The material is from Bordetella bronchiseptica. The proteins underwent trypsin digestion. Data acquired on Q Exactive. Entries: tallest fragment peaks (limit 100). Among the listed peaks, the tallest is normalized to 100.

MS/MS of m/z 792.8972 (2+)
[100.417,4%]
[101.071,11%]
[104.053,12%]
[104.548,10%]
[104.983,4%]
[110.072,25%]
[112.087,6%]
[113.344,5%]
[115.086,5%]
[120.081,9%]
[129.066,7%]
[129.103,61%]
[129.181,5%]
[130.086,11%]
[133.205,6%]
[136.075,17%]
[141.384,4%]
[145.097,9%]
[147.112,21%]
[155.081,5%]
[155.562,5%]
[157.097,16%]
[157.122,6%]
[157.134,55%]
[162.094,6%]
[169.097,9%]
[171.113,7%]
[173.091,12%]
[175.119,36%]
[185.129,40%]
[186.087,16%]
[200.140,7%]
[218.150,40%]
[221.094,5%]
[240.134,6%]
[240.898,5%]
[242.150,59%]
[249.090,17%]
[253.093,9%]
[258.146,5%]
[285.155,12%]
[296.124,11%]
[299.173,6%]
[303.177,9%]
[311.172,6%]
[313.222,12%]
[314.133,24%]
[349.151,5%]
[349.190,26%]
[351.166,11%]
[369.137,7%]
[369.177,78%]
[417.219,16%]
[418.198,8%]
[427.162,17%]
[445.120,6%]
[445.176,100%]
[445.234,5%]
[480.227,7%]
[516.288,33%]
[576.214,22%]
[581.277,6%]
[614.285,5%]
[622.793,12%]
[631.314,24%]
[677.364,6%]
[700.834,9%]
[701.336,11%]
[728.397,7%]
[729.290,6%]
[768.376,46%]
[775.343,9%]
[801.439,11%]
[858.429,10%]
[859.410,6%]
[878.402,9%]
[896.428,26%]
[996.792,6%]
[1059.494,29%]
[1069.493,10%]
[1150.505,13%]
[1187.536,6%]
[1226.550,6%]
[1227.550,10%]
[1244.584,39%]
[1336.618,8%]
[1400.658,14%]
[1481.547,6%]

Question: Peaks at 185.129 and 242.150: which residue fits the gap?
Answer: The gap comes to 57.021. The residue that fits is glycine (G), residue mass 57.021.

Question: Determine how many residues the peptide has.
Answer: Peptide length = 14 residues.

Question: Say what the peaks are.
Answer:
101.071 → imm(Q)
110.072 → imm(H)
112.087 → imm(R-17)
136.075 → imm(Y)
157.134 → a2
175.119 → y1
185.129 → b2
242.150 → b3
285.155 → int(VGQ)
303.177 → y2
349.151 → int(GQY)
417.219 → y3
516.288 → y4
614.285 → y5-17
622.793 → y10^2
631.314 → y5
700.834 → y12^2
701.336 → y12^2 M+1
768.376 → y6
896.428 → y7
1059.494 → y8
1069.493 → b10
1187.536 → y9
1226.550 → y10-18
1227.550 → y10-17
1244.584 → y10
1400.658 → y12

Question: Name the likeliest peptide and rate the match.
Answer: {"AIGVGQYQHDVNQR": 0.99}

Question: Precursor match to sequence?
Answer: With a calculated m/z of 792.8975, the error comes to -0.4 ppm.